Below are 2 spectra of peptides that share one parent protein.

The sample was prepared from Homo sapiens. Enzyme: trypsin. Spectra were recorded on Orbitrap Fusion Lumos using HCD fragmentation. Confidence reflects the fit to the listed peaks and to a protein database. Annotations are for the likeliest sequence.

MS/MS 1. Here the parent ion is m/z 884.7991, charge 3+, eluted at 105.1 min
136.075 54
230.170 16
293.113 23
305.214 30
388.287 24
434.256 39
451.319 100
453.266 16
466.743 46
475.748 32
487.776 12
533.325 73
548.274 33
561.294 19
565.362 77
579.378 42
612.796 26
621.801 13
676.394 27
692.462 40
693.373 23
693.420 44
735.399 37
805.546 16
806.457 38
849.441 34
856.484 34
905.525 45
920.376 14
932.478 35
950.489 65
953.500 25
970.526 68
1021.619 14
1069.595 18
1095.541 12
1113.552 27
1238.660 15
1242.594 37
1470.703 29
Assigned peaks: Imm-Y (136.075); int(YE) (293.113); whole tag (305.214); b1 (434.256); y1 (451.319); b2 (533.325); y2 (565.362); y3-NH3 (676.394); y3 (693.420); b3 (735.399); b4 (849.441); y4 (856.484); b5-H2O (932.478); b5 (950.489); y5-NH3 (953.500); y5 (970.526); y6 (1069.595); b6-H2O (1095.541); b6 (1113.552); b7 (1242.594); b9 (1470.703)
Candidate: (tmtpro)-EVW(ox)NTYELDLVNYQNK(tmtpro) 90%

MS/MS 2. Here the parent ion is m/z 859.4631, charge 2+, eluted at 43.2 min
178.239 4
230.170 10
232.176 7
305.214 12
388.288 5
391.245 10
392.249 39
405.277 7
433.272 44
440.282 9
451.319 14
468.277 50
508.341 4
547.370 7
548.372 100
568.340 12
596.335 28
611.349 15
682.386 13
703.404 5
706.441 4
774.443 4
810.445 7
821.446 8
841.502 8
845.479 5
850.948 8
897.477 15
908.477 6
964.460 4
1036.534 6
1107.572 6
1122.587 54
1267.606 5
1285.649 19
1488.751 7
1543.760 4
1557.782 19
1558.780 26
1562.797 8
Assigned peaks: whole tag (305.214); a1 (405.277); b1 (433.272); y1 (451.319); a2 (568.340); b2 (596.335); y2 (611.349); y3 (682.386); y4 (810.445); b4 (821.446); precursor-NH3++ (850.948); y5 (897.477); b5 (908.477); b6 (1036.534); b7 (1107.572); y7 (1122.587); b8 (1267.606); y8 (1285.649)
Candidate: (tmtpro)-QYPQSQAC(cam)K(tmtpro) 99%

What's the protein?
Cytoplasmic dynein 1 heavy chain 1 (DYNC1H1, Q14204).